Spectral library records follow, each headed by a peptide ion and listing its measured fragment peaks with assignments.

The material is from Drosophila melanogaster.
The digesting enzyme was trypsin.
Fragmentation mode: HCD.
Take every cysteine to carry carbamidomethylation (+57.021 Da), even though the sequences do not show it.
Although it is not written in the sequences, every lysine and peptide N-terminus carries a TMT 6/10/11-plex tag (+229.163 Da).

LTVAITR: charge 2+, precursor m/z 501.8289
100.051 : 5 / 101.071 : 10 / 110.072 : 6 / 112.087 : 9 (R-NH3 immonium) / 113.071 : 5 / 115.087 : 8 / 116.071 : 16 / 144.077 : 14 / 157.134 : 14 (int(AI-CO)) / 158.093 : 35 (y1-NH3)
169.134 : 6 / 170.093 : 5 / 171.113 : 5 (int(VA)) / 173.128 : 13 (int(TV-CO)) / 175.119 : 80 (y1) / 176.160 : 9 / 185.129 : 15 (int(AI)) / 186.088 : 5 / 186.153 : 6 / 188.160 : 11
197.129 : 6 (int(IT-H2O)) / 198.087 : 6 / 201.124 : 18 (int(TV)) / 212.021 : 4 / 212.032 : 7 / 212.038 : 14 / 215.139 : 11 (int(IT)) / 216.098 : 26 / 216.135 : 5 / 230.170 : 100 (intact tag)
230.176 : 8 / 259.140 : 32 (y2-NH3) / 268.166 : 10 (int(AIT-H2O)) / 272.161 : 24 (int(TVA)) / 276.167 : 13 (y2) / 286.176 : 9 (int(AIT)) / 287.135 : 6 / 296.197 : 10 / 315.259 : 21 (a1) / 343.254 : 21 (b1)
357.250 : 5 / 372.224 : 9 (y3-NH3) / 376.275 : 12 / 385.244 : 7 (int(TVAI)) / 389.251 : 6 (y3) / 400.276 : 12 / 416.307 : 6 (a2) / 426.292 : 8 (b2-H2O) / 443.262 : 5 (y4-NH3) / 444.302 : 51 (b2)
460.288 : 9 (y4) / 489.361 : 7 / 499.344 : 7 / 515.376 : 13 (a3) / 525.360 : 9 (b3-H2O) / 543.371 : 66 (b3) / 559.356 : 7 (y5) / 586.413 : 8 (a4) / 614.408 : 75 (b4) / 660.404 : 13 (y6)
800.500 : 5 / 844.525 : 17 / 845.523 : 18 / 847.536 : 11
Reliability: 99%

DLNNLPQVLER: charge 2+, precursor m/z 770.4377
106.103 : 10 / 112.087 : 11 (R-NH3 immonium) / 115.087 : 29 / 116.071 : 11 / 120.081 : 9 / 120.721 : 10 / 120.723 : 9 / 120.725 : 9 / 138.585 : 12 / 158.093 : 14 (y1-NH3)
160.725 : 12 / 175.119 : 86 (y1) / 176.160 : 14 / 181.522 : 10 / 186.153 : 10 / 188.160 : 9 / 198.124 : 10 / 200.140 : 8 / 211.618 : 12 / 211.622 : 11
211.630 : 14 / 211.641 : 40 / 211.647 : 44 / 213.160 : 10 / 223.720 : 8 / 224.481 : 9 / 224.486 : 8 / 226.119 : 100 / 228.135 : 20 / 229.093 : 11
230.170 : 72 (intact tag) / 243.134 : 10 / 269.124 : 14 / 273.212 : 33 / 293.638 : 8 / 297.192 : 10 / 304.161 : 11 (y2) / 325.187 : 57 (int(NLP)) / 342.177 : 17 (int(LNN)) / 345.197 : 74 (b1)
392.079 : 8 / 417.246 : 8 (y3) / 430.287 : 13 (a2) / 438.272 : 13 (int(LPQV)) / 458.282 : 16 (b2) / 475.344 : 9 / 499.286 : 9 (y4-NH3) / 527.302 : 8 / 540.662 : 8 / 572.325 : 47 (b3)
627.992 : 11 / 641.346 : 12 / 658.373 : 26 (a4) / 669.339 : 11 (b4-NH3) / 686.368 : 83 (b4) / 724.399 : 10 (y6-NH3) / 741.425 : 26 (y6) / 754.432 : 10 / 782.425 : 9 (b5-NH3) / 799.451 : 28 (b5)
827.526 : 8 / 1195.679 : 21 (y10) / 1382.739 : 10 / 1587.189 : 9
Reliability: 99%

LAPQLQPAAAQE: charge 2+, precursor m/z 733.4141
110.072 : 7 / 115.087 : 12 (int(AA-CO)) / 120.081 : 4 / 136.076 : 7 / 141.102 : 20 (int(AP-CO)) / 143.082 : 9 (int(AA)) / 148.061 : 4 (y1) / 158.092 : 5 / 159.092 : 4 / 169.097 : 46 (int(AP))
175.119 : 12 / 183.077 : 9 / 200.103 : 20 (int(AQ)) / 226.119 : 20 (int(PQ)) / 230.170 : 37 (intact tag) / 240.135 : 50 (int(PAA)) / 241.082 : 15 / 242.150 : 9 (int(QL)) / 246.156 : 15 / 248.181 : 10
252.135 : 4 / 258.109 : 37 (y2-H2O) / 259.093 : 29 (y2-NH3) / 264.689 : 8 / 271.141 : 4 (int(AAQ)) / 276.119 : 11 (y2) / 283.177 : 8 / 297.156 : 5 (int(APQ)) / 301.244 : 5 / 311.172 : 15 (int(PAAA))
315.260 : 12 (a1) / 320.206 : 12 / 323.172 : 4 / 328.199 : 6 / 329.239 : 6 / 330.130 : 6 (y3-NH3) / 339.203 : 7 (int(PQL)) / 343.255 : 33 (b1) / 351.167 : 4 / 376.748 : 5
386.297 : 8 (a2) / 400.277 : 4 / 414.292 : 84 (b2) / 439.231 : 6 (int(PAAAQ)) / 467.262 : 6 (int(PQLQ)) / 487.309 : 11 / 489.303 : 4 / 511.345 : 8 (b3) / 528.371 : 8 / 529.356 : 4
561.264 : 3 / 586.284 : 6 (y6) / 606.384 : 6 / 611.409 : 16 (a4) / 634.379 : 7 / 639.404 : 100 (b4) / 717.364 : 4 / 724.493 : 24 (a5) / 752.488 : 48 (b5) / 769.515 : 15
852.552 : 18 (a6) / 880.547 : 63 (b6) / 1048.639 : 7 (b8) / 1308.633 : 5
Reliability: 99%